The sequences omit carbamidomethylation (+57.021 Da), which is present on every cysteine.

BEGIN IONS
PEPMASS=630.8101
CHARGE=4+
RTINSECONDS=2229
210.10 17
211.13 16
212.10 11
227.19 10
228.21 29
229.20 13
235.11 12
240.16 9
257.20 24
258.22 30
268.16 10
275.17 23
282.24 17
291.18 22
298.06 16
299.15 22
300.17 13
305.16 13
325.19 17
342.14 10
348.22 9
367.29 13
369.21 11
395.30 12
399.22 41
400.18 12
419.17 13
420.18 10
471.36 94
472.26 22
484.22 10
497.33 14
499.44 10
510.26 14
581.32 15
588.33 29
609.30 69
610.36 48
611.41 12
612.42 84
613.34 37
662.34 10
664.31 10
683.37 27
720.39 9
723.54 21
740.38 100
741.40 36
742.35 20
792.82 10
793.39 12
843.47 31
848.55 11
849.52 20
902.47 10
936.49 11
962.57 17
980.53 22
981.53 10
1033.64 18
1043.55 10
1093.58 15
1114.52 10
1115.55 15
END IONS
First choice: TCHPIMPVASSFVLHCPDPVQK
Match confidence: 0.99
Chemical formula: C111H174N30O31S3; Theoretical neutral mass: 2519.2123 Da; Precursor error: -0.4 ppm; Explained intensity: 43%; Backbone bonds with an ion: 10 of 21; Protein match: Ubiquitin carboxyl-terminal hydrolase 54 (USP54, Q70EL1)
Assigned peaks:
y2-18: 257.20
y2-17: 258.22
y2: 275.17
b5^2: 305.16
b3: 399.22
b3 isotope: 400.18
y4: 471.36
y4 isotope: 472.26
a5: 581.32
b5: 609.30
y6: 683.37
b6: 740.38
b6 isotope: 741.40
y7: 843.47
b8: 936.49
y8: 980.53
y8 isotope: 981.53
y9: 1093.58

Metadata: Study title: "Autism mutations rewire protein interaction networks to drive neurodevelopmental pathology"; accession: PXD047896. Material from Homo sapiens was analysed. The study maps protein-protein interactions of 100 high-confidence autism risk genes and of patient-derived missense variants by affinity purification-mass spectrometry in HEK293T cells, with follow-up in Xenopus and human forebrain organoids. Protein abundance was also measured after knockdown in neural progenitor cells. Sample details: method: Orbitrap Fusion Lumos, label-free. Peptides were generated by digestion with trypsin. Ion dissociation was performed by HCD. Fragment masses are of low resolution, good to about 0.5 m/z.